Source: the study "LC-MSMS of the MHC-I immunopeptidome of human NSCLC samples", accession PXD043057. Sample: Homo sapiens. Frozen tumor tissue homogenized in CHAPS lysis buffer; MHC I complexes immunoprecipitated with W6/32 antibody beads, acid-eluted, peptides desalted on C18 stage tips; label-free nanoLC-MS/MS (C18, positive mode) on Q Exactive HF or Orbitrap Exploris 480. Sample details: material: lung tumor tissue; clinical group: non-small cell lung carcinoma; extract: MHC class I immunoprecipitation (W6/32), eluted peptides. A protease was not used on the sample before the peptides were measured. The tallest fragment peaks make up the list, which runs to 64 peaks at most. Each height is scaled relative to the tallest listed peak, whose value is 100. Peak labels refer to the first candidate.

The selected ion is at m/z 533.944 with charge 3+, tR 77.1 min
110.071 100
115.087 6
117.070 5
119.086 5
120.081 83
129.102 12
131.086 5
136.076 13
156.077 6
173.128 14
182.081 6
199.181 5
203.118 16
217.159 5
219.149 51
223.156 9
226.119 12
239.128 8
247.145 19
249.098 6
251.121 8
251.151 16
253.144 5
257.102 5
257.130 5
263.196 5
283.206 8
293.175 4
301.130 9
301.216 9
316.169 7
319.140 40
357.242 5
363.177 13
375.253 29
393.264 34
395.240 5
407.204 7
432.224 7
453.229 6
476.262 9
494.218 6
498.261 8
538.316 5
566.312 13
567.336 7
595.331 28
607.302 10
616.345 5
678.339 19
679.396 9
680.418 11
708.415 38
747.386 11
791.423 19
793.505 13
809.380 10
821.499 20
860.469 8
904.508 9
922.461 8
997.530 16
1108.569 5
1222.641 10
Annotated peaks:
- imm H, 110.071
- imm F, 120.081
- imm Y, 136.076
- y1, 182.081
- a2, 219.149
- internal-HI-CO, 223.156
- internal-PQ, 226.119
- b2, 247.145
- internal-HI, 251.151
- y2-H2O, 301.130
- internal-IMA, 316.169
- y2, 319.140
- internal-PQH, 363.177
- y3, 432.224
- internal-HIMA, 453.229
- internal-PQHI, 476.262
- internal-MPQH, 494.218
- internal-PQHIM, 607.302
- y5, 616.345
- internal-PQHIMA, 678.339
- y6, 747.386
- y7, 860.469
- y8, 997.530
- y9-NH3, 1108.569
- y10, 1222.641
Interpretation: VFMPQHIMAILHY (very strong)
Modified residues: none | Matched intensity: 54% | Bond coverage: 9 of 12 | Taxon: Homo sapiens | Neutral mass: 1598.810 Da | Residues whose order the peaks leave open: V1-F2, P4-Q5, A9-I10